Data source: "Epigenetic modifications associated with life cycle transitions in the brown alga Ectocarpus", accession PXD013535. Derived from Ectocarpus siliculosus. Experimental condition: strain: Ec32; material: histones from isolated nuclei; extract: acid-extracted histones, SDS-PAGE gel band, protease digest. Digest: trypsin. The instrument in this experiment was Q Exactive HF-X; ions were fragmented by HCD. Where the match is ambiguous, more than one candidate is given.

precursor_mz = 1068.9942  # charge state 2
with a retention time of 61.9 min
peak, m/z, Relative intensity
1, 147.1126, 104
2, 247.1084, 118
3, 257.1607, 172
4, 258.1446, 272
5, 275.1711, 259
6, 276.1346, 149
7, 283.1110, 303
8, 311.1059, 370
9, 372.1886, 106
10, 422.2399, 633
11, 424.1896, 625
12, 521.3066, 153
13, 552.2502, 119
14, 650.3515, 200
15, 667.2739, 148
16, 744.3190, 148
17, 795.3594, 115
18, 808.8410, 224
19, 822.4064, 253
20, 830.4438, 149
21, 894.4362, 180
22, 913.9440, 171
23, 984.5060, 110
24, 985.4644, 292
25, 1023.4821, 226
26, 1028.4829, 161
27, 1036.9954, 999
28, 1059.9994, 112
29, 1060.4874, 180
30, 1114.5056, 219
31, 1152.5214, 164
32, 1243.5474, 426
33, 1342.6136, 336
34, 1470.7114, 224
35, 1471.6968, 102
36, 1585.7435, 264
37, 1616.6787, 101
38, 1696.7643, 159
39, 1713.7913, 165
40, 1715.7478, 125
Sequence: M(+15.99)YIQDKVEEYGDEVFQK (confidence 99%)
PTMs: oxidation on M1; Molecular formula: C95H141N21O33S; Intensity explained: 94%; Cleavages seen: 14 of 16; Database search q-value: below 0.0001; Protein match: ferredoxin--NADP(+) reductase (Esi_0112_0005, D8LCX8)
Fragment matches: y1 = 147.1126; b2-CH4SO = 247.1084; y2-H2O = 257.1607; y2-NH3 = 258.1446; y2 = 275.1711; int FQ = 276.1346; a2 = 283.1110; b2 = 311.1059; int QDK = 372.1886; y3 = 422.2399; b3 = 424.1896; y4 = 521.3066; b4 = 552.2502; y5 = 650.3515; b5 = 667.2739; b12 2+ = 744.3190; b13 2+ = 808.8410; y7 = 822.4064; b7-CH4SO = 830.4438; b7 = 894.4362; y15 2+ = 913.9440; y8 = 985.4644; b8 = 1023.4821; parent-CH4SO 2+ = 1036.9954; parent-NH3 2+ = 1060.4874; y9 = 1114.5056; b9 = 1152.5214; y10 = 1243.5474; y11 = 1342.6136; y12 = 1470.7114; y13 = 1585.7435; b13 = 1616.6787; y14-NH3 = 1696.7643; y14 = 1713.7913; b14 = 1715.7478